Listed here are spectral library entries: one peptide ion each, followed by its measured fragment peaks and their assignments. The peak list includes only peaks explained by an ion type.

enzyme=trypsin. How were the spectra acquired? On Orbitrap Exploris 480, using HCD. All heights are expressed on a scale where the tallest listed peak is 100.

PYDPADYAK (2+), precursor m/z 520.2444
> 129.103=11 "y1-H2O"
> 130.087=8 "y1-NH3"
> 136.076=18 "imm. Y"
> 147.114=13 "y1"
> 169.099=2 "int PA"
> 200.142=2 "y2-H2O"
> 218.151=9 "y2"
> 233.130=66 "a2"
> 235.110=2 "int YA"
> 261.125=13 "b2"
> 279.100=3 "int YD"
> 284.126=15 "int DPA"
> 332.672=3 "y6(2+)"
> 350.138=2 "int ADY"
> 376.152=36 "b3"
> 381.216=18 "y3"
> 399.154=9 "int DPAD"
> 447.190=9 "int YDPA"
> 496.243=10 "y4"
> 518.228=9 "int PADYA"
> 567.280=5 "y5"
> 646.326=3 "y6-H2O"
> 659.272=8 "b6"
> 664.333=100 "y6"
> 761.347=3 "y7-H2O"
> 779.362=46 "y7"
> 822.336=3 "b7"
> 942.426=36 "y8"
Probability correct: 99%

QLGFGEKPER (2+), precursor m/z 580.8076
> 101.071=2 "a1"
> 120.081=12 "imm. F"
> 175.119=12 "y1"
> 214.155=18 "a2"
> 224.139=5 "b2-H2O"
> 225.123=3 "b2-NH3"
> 242.150=7 "b2"
> 299.172=3 "b3"
> 358.191=4 "y6(2+)"
> 401.216=23 "y3"
> 429.215=4 "b4-NH3"
> 431.726=5 "y7(2+)"
> 460.236=16 "y8(2+)"
> 486.235=4 "b5-NH3"
> 516.778=9 "y9(2+)"
> 529.310=14 "y4"
> 571.802=62 "precursor-H2O(2+)"
> 572.296=100 "precursor-NH3(2+)"
> 658.352=5 "y5"
> 698.352=2 "y6-NH3"
> 715.374=26 "y6"
> 862.442=8 "y7"
> 919.465=51 "y8"
> 969.476=2 "b9-NH3"
> 1032.547=4 "y9"
Probability correct: 99%

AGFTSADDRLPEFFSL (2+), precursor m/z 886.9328
> 120.081=100 "imm. F"
> 201.124=11 "y2-H2O"
> 219.135=25 "y2"
> 227.104=14 "int PE"
> 235.110=11 "int FS"
> 276.133=7 "b3"
> 295.146=7 "int FF"
> 366.203=8 "y3"
> 374.172=17 "int PEF"
> 377.182=11 "b4"
> 521.243=9 "int PEFF"
> 630.797=8 "b12(2+)"
> 739.365=14 "y6"
> 1006.494=12 "a10"
> 1034.492=27 "b10"
> 1123.577=11 "y9"
> 1238.606=8 "y10"
> 1260.600=33 "b12"
> 1396.663=19 "y12"
> 1407.657=20 "b13"
Probability correct: 99%